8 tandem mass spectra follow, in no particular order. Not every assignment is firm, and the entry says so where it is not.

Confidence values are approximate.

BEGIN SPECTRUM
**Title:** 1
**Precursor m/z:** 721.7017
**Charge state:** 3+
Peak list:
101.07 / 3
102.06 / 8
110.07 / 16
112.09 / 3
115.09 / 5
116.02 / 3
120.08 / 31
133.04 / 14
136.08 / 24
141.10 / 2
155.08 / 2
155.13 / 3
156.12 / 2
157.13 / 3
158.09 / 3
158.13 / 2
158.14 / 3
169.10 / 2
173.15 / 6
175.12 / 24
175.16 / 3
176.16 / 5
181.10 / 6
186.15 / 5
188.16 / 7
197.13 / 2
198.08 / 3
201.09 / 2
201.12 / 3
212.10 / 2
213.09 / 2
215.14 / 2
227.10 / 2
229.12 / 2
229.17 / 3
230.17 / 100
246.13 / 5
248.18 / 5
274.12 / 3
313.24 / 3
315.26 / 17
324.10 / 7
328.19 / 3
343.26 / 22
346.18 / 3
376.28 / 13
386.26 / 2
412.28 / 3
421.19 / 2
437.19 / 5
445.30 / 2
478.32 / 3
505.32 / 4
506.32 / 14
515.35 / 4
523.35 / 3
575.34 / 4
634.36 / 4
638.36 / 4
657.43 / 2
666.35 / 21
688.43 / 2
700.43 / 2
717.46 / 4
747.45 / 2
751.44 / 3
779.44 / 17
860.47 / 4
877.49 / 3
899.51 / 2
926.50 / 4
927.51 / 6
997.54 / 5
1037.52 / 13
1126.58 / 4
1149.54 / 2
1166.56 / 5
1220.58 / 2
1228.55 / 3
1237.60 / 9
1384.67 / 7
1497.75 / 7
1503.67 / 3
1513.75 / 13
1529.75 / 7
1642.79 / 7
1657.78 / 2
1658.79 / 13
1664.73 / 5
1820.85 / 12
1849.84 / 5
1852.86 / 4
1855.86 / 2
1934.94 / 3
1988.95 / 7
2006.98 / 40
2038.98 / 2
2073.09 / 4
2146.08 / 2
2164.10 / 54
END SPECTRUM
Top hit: [TMT6plex]-LYC[Carbamidomethyl]LFAEC[Carbamidomethyl]C[Carbamidomethyl]GQK[TMT6plex]R [99%]
Modified residues: a TMT 6/10/11-plex tag on the N-terminus, carbamidomethylation on C3, carbamidomethylation on C8, carbamidomethylation on C9 and a TMT 6/10/11-plex tag on K12
Ions assigned:
ion	m/z
immonium Q	101.07
immonium E	102.06
immonium R-NH3	112.09
immonium F	120.08
immonium C(cam)	133.04
immonium Y	136.08
y1-NH3	158.09
y1	175.12
whole tag	230.17
a1	315.26
b1	343.26
int C[Carbamidomethyl]LF	421.19
int YC[Carbamidomethyl]L	437.19
a2	478.32
b2	506.32
y2-NH3	515.35
a3	638.36
b3	666.35
y4-NH3	700.43
y4	717.46
a4	751.44
b4	779.44
y5-NH3	860.47
y5	877.49
b5	926.50
b6	997.54
y6	1037.52
b7	1126.58
y7-NH3	1149.54
y7	1166.56
y8-NH3	1220.58
y8	1237.60
y9	1384.67
y10	1497.75
b10	1503.67
y11	1657.78
y12	1820.85

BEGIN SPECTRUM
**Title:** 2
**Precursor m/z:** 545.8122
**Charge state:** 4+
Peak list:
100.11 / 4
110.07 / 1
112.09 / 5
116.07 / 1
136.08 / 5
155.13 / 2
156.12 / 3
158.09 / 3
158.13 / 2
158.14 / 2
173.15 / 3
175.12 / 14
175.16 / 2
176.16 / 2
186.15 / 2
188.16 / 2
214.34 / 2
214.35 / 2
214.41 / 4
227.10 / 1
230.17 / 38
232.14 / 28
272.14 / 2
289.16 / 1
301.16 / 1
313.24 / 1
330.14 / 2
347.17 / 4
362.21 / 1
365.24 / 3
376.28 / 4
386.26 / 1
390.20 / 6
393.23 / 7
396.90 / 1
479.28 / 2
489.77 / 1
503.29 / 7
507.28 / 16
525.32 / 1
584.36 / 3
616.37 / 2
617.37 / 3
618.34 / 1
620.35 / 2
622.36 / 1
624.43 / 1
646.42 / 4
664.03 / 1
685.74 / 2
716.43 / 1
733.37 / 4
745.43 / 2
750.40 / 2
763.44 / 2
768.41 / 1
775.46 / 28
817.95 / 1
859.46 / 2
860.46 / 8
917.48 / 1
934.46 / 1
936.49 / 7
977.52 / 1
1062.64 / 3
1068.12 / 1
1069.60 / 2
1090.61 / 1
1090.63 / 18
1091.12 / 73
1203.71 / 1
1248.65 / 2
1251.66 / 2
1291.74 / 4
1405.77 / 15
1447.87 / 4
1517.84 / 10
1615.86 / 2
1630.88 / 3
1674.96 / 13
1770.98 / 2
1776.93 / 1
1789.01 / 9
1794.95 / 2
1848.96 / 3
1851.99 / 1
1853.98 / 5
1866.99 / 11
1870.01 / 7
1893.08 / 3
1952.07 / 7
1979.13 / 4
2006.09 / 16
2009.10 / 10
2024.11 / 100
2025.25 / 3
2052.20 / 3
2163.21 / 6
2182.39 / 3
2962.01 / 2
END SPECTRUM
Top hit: [TMT6plex]-YNPEK[TMT6plex]ISDEK[TMT6plex]NR [99%]
Modified residues: a TMT 6/10/11-plex tag on the N-terminus, a TMT 6/10/11-plex tag on K5 and a TMT 6/10/11-plex tag on K10
Ions assigned:
ion	m/z
immonium R-NH3	112.09
immonium Y	136.08
y1-NH3	158.09
y1	175.12
whole tag	230.17
y2-NH3	272.14
y2	289.16
a1	365.24
b1	393.23
a2	479.28
b2	507.28
int PEK[TMT6plex]	584.36
y3	646.42
b4	733.37
y4	775.46
y6	977.52
a5	1062.64
y7	1090.61
b5	1090.63
b6	1203.71
b8	1405.77
y8	1447.87
y11-NH3	1770.98

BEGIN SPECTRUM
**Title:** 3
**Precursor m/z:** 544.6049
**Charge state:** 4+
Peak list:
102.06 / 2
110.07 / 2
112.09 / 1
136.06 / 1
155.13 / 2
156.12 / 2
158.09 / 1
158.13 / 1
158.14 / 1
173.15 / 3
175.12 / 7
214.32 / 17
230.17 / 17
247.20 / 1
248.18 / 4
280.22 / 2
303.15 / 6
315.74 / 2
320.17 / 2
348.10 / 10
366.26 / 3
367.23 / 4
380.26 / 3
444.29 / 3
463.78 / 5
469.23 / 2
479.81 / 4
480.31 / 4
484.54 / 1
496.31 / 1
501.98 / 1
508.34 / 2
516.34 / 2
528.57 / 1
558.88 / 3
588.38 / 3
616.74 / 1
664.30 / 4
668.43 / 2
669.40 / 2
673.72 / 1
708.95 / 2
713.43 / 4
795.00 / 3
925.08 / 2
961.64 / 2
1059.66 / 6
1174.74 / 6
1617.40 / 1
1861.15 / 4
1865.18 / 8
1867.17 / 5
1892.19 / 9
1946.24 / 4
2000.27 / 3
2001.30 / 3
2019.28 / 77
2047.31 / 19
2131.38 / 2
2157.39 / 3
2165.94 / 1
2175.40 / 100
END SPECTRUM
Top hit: [TMT6plex]-LGGAAIYLAK[TMT6plex]K[TMT6plex]NIR [60%]; alternatively anything else [40%]
Ions assigned:
ion	m/z
immonium R-NH3	112.09
y1-NH3	158.09
y1	175.12
whole tag	230.17
y4^2	380.26
y5^2	558.88
b10^2	708.95
b9	1059.66
b13	2001.30
p	2175.40

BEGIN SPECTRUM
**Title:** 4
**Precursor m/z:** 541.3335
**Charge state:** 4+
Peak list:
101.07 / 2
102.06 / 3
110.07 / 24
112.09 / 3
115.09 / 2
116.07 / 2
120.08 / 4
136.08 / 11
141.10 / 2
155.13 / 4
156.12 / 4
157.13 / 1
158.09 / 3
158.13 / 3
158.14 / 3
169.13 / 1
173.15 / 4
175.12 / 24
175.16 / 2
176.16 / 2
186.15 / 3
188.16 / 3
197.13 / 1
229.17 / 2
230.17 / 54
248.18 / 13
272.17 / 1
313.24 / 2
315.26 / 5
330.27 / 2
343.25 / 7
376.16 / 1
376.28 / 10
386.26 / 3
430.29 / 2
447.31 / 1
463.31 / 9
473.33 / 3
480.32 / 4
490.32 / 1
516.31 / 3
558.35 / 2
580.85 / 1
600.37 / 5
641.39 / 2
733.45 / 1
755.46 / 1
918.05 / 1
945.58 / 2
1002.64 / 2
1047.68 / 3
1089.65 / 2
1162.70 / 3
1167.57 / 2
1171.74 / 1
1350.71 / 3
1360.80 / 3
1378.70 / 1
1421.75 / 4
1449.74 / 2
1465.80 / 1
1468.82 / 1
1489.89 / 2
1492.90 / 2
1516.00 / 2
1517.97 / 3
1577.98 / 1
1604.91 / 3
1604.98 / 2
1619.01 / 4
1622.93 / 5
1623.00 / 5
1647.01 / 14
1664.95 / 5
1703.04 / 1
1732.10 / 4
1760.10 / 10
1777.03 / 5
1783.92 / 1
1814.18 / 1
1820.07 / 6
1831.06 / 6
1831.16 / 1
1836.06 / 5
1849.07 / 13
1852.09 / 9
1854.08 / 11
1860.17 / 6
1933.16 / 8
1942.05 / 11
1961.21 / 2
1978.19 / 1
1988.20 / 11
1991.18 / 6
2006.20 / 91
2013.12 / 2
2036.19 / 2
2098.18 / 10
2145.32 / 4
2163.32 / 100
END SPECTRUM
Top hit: [TMT6plex]-LSQSK[TMT6plex]ASK[TMT6plex]ELVER [90%]
Modified residues: a TMT 6/10/11-plex tag on the N-terminus, a TMT 6/10/11-plex tag on K5 and a TMT 6/10/11-plex tag on K8
Ions assigned:
ion	m/z
immonium Q	101.07
immonium E	102.06
immonium R-NH3	112.09
y1-NH3	158.09
y1	175.12
whole tag	230.17
a1	315.26
b1	343.25
b2	430.29
y4	516.31
b3	558.35
b5	1002.64
y7	1089.65
b8	1517.97
y10	1604.98
a9	1619.01
b9	1647.01
a10	1732.10
b10	1760.10
y12	1820.07
b12	1988.20

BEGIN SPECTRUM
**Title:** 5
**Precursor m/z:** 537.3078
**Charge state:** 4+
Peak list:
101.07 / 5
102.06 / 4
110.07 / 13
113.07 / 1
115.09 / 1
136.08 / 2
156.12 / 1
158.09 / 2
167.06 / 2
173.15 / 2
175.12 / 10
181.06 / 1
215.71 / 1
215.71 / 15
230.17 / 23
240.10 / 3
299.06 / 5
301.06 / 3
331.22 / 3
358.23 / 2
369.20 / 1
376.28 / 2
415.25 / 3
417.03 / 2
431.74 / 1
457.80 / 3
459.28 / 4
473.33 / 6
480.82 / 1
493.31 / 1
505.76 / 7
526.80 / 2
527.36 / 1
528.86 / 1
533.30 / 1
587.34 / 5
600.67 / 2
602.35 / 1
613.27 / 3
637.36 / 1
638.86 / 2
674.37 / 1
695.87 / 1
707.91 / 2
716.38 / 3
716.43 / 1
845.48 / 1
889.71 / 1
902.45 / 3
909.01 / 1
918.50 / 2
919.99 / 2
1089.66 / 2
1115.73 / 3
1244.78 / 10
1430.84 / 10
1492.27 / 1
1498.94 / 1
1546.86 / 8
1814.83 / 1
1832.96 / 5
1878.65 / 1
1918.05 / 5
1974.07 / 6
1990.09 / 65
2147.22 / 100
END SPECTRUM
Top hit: [TMT6plex]-TQQEGEEREK[TMT6plex]PK[TMT6plex] [90%]
Modified residues: a TMT 6/10/11-plex tag on the N-terminus, a TMT 6/10/11-plex tag on K10 and a TMT 6/10/11-plex tag on K12
Ions assigned:
ion	m/z
immonium Q	101.07
immonium E	102.06
whole tag	230.17
b1	331.22
y1	376.28
b2	459.28
y2	473.33
b3	587.34
b4	716.38
b6	902.45
y5	1115.73
y6	1244.78
y8	1430.84

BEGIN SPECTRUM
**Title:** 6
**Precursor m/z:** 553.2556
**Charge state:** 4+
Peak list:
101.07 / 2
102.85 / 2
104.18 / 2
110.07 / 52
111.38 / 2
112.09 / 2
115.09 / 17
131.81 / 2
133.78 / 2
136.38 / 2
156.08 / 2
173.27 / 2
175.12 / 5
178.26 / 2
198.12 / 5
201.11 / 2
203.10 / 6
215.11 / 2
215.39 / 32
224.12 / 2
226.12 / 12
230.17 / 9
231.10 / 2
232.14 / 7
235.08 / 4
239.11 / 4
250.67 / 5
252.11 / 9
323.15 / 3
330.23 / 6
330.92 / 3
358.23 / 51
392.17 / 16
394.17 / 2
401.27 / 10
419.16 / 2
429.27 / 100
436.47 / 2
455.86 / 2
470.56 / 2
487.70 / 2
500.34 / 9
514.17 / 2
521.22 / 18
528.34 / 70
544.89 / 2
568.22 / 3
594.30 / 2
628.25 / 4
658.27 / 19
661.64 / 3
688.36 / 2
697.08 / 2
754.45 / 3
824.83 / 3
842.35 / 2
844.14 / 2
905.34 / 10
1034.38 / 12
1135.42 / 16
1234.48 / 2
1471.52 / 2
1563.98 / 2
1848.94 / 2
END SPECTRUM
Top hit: [TMT6plex]-QAVPQANHTESC[Carbamidomethyl]HEC[Carbamidomethyl]GR [99%]
Modified residues: a TMT 6/10/11-plex tag on the N-terminus, carbamidomethylation on C12 and carbamidomethylation on C15
Ions assigned:
ion	m/z
immonium Q	101.07
immonium H	110.07
immonium R-NH3	112.09
y1	175.12
int PQ-CO	198.12
int TE-CO	203.10
y2-NH3	215.11
int NH-CO	224.12
int PQ	226.12
whole tag	230.17
int TE	231.10
y2	232.14
int HT	239.11
int NH	252.11
int ANH	323.15
a1	330.23
b1	358.23
y3	392.17
a2	401.27
b2	429.27
a3	500.34
int ESC[Carbamidomethyl]H	514.17
y4	521.22
b3	528.34
y9^2	568.22
y5	658.27
y7	905.34
y8	1034.38
y9	1135.42

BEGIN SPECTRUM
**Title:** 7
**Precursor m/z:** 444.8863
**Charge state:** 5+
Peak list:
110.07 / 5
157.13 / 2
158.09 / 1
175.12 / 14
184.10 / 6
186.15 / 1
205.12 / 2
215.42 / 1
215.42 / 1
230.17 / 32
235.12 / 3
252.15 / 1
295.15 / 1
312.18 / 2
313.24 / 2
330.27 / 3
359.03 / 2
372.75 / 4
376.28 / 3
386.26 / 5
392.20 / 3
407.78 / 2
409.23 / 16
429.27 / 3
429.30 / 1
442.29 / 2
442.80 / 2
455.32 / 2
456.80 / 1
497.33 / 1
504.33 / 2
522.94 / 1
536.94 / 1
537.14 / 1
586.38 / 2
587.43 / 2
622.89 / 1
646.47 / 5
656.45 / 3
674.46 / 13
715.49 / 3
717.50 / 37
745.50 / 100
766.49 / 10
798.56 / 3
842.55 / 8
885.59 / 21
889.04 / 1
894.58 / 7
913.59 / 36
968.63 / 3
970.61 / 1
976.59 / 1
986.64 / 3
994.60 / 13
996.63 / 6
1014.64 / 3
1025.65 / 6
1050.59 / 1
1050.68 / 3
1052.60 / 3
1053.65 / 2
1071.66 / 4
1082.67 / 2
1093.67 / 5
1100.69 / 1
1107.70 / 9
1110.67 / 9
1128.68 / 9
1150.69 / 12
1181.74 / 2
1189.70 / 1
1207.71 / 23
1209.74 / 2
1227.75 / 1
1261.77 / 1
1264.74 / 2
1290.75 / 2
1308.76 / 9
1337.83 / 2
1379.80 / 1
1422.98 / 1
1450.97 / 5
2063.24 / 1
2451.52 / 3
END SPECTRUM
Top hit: [TMT6plex]-AQPK[TMT6plex]PLK[TMT6plex]HEQK[TMT6plex] [90%]
Modified residues: a TMT 6/10/11-plex tag on the N-terminus, a TMT 6/10/11-plex tag on K4, a TMT 6/10/11-plex tag on K7 and a TMT 6/10/11-plex tag on K11
Ions assigned:
ion	m/z
immonium H	110.07
whole tag	230.17
y1	376.28
b2	429.27
b4^2	442.29
y2	504.33
y5-NH3	1110.67
y7	1337.83
a7	1422.98
b7	1450.97

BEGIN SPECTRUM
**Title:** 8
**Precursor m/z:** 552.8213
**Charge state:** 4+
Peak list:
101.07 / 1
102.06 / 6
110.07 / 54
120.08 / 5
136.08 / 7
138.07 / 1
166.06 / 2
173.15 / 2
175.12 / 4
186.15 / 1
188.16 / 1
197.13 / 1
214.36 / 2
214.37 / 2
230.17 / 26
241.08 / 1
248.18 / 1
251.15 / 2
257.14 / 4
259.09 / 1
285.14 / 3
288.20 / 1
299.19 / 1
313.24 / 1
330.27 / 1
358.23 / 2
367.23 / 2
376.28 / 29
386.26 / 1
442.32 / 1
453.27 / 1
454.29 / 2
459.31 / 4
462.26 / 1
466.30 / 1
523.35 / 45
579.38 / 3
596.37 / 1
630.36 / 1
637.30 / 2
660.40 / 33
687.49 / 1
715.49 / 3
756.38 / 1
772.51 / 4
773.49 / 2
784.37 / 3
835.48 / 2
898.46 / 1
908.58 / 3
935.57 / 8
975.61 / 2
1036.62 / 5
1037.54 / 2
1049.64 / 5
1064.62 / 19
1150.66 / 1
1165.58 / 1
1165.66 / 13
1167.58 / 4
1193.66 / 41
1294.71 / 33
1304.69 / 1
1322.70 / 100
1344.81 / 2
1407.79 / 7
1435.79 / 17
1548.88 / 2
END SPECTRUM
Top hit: [TMT6plex]-QK[TMT6plex]GYEEEIIHFK[TMT6plex] [99%]
Modified residues: a TMT 6/10/11-plex tag on the N-terminus, a TMT 6/10/11-plex tag on K2 and a TMT 6/10/11-plex tag on K12
Ions assigned:
ion	m/z
immonium Q	101.07
immonium E	102.06
immonium H	110.07
immonium F	120.08
immonium Y	136.08
whole tag	230.17
int EE-H2O	241.08
int IH	251.15
int HF-CO	257.14
int EE	259.09
int HF	285.14
b1	358.23
y1	376.28
y2	523.35
y3	660.40
a2	687.49
b2	715.49
b3	772.51
y4	773.49
b4	935.57
a5	1036.62
b5	1064.62
a6	1165.66
b6	1193.66
a7	1294.71
b7-H2O	1304.69
b7	1322.70
a8	1407.79
b8	1435.79
b9	1548.88

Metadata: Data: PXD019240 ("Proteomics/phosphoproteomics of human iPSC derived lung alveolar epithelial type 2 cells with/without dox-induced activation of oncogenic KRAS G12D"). The biological source of the sample is Homo sapiens. The protease used was trypsin. Instrument used: Q Exactive HF-X. Note that fragments of known charge are reported as if singly charged.